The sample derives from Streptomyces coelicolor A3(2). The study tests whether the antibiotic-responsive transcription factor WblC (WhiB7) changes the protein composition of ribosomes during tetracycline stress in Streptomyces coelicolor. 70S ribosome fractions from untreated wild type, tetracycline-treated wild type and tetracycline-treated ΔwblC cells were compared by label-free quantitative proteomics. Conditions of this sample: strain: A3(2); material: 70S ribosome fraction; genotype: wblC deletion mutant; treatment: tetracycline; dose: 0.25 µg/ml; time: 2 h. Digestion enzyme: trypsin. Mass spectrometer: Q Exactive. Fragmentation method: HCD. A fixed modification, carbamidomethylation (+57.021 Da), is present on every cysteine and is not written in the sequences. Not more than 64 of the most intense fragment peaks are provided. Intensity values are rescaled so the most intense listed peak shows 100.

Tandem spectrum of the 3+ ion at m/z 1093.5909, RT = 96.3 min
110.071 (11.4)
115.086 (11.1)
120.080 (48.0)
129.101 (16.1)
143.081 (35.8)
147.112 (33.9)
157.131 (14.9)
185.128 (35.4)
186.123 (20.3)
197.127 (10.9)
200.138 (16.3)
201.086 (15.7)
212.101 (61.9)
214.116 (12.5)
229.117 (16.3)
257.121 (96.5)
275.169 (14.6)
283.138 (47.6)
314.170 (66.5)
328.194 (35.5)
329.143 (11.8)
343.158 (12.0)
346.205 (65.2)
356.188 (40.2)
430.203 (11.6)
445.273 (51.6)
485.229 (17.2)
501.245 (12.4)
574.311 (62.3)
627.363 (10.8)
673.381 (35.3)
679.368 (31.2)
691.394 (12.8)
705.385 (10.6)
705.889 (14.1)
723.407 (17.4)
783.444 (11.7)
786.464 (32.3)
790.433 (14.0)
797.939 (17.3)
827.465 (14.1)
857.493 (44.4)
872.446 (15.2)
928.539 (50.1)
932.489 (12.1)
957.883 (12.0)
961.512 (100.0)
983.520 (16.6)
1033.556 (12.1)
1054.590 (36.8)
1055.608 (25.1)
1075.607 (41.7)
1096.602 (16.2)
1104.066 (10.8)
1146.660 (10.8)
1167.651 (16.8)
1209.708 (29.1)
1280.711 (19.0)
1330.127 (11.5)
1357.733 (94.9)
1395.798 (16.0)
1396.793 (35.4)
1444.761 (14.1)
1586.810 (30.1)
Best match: AANVEVDRKILAELAVNDPNAFAALVEVAQK (confidence 99%)
PTMs: none
Backbone bonds with an ion: 20 of 30
Taxon: Streptomyces coelicolor
Order not shown by the fragments: V6-K9, L11-A12, L14-V16, N17-D18, P19-A21
Fragment ions: 147.112 y1; 275.169 y2; 346.205 y3; 445.273 y4; 574.311 y5; 673.381 y6; 786.464 y7; 857.493 y8; 928.539 y9; 1075.607 y10; 1357.733 y13; 679.368 y13²⁺; 1586.810 y15; 143.081 b2; 257.121 b3; 356.188 b4; 485.229 b5; 983.520 b9; 1096.602 b10; 1280.711 b12; 705.385 b13²⁺; 961.512 b18²⁺; 129.101 y1-H2O; 328.194 y6-H2O²⁺; 115.086 a2; 157.131 int LA-CO; 185.128 int LA; 186.123 int NV-CO; 201.086 int AE; 212.101 int PN; 214.116 int NV; 229.117 int VE; 283.138 int PNA; 314.170 int LAE; 329.143 int VND; 343.158 int NVE; 430.203 int PNAF; 501.245 int PNAFA; 120.080 imm F; 705.889 b13²⁺ iso1